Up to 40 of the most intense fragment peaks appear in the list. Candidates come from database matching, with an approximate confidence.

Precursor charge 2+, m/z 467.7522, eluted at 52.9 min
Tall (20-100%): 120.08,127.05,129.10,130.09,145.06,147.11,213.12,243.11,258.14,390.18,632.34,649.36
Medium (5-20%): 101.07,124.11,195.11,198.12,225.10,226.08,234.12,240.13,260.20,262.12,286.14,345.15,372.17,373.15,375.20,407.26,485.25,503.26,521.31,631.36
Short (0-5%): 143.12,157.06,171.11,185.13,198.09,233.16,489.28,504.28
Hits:
* (cam)-DLQNFLK (possible, 55%)
* D(cam)LQNFLK (unlikely, 15%)
* none of these (unlikely, 30%)
Same sequence; the site is what is uncertain.
Neutral mass: 933.490 Da
Peak identities (best match): 101.07 = Q immonium, 120.08 = F immonium, 129.10 = y1-H2O, 130.09 = y1-NH3, 145.06 = a1, 147.11 = y1, 234.12 = NF-CO internal, 243.11 = QN internal, 258.14 = a2, 260.20 = y2, 262.12 = NF internal, 286.14 = b2, 375.20 = NFL internal, 390.18 = QNF internal, 407.26 = y3, 503.26 = LQNF internal, 504.28 = y4-NH3, 521.31 = y4, 632.34 = y5-NH3, 649.36 = y5

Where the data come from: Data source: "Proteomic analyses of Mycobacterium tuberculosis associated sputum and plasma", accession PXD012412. Species listed for the study: Mycobacterium tuberculosis and Homo sapiens. Experimental condition: extract: FASP tryptic digest. Peptides were generated by digestion with trypsin. Measured on Q Exactive (HCD).